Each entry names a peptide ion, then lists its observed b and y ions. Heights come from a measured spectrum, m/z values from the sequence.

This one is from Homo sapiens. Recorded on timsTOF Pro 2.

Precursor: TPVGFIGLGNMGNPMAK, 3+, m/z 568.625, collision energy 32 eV
298.176[25] [b3] / 675.339[5] [y13++] / 703.850[100] [y14++] / 753.384[49] [y15++] / 801.910[22] [y16++]
1032.496[12] [y10] / 1349.670[13] [y13]

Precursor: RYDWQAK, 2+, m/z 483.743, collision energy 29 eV
218.150[22] [y2] / 320.172[22] [b2] / 435.199[92] [b3] / 532.288[30] [y4] / 621.278[100] [b4]
749.337[28] [b5] / 810.378[33] [y6] / 820.374[13] [b6]

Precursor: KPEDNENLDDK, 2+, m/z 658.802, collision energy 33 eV
226.155[72] [b2] / 262.140[100] [y2] / 355.198[65] [b3] / 470.225[98] [b4] / 490.251[82] [y4]
733.336[37] [y6] / 847.379[19] [y7] / 962.406[44] [y8] / 1188.501[21] [y10]

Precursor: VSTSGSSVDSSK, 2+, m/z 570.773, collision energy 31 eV
288.155[66] [b3] / 432.209[80] [b5] / 436.204[41] [y4] / 535.272[51] [y5] / 622.304[16] [y6]
705.341[47] [b8] / 709.336[100] [y7] / 766.358[74] [y8] / 853.390[68] [y9] / 954.437[81] [y10]
1041.469[43] [y11]

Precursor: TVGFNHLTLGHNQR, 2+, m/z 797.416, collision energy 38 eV
201.123[20] [b2] / 417.220[78] [y3] / 611.301[73] [y5] / 724.385[65] [y6] / 769.399[20] [b7]
825.433[100] [y7] / 983.531[43] [b9]